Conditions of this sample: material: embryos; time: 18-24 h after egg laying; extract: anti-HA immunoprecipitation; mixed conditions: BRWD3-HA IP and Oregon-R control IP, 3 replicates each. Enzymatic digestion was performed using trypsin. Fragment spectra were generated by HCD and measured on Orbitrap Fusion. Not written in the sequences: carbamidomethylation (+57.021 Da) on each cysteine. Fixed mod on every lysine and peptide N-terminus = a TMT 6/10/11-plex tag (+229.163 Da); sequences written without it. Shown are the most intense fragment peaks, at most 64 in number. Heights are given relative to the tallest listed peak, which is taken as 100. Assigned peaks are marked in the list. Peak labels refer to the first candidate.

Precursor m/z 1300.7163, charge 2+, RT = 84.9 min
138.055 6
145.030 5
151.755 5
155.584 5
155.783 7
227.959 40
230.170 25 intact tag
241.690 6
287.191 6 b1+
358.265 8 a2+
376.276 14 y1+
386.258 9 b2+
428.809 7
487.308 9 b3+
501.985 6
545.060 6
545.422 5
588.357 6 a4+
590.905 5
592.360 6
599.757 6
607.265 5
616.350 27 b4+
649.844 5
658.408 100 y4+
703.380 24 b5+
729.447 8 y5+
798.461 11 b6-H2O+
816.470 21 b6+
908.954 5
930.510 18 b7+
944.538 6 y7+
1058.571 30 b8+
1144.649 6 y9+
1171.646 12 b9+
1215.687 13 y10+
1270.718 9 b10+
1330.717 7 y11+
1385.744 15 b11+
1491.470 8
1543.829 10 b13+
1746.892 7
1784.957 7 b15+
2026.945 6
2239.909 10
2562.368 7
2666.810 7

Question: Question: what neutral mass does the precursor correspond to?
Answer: The value is 2599.418 Da, the product of (m/z − 1.00728) and 2.

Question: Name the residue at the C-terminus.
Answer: Lysine, i.e. K.

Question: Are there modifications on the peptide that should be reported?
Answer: No modifications to list.

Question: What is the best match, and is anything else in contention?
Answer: GVTESINQLVDASIQSAPGQK
Match confidence: 0.99
Also possible: none close

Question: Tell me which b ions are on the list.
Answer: b1, b2, b3, b4, b5, b6, b7, b8, b9, b10, b11, b13 and b15.

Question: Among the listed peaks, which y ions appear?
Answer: y1, y4, y5, y7, y9, y10 and y11.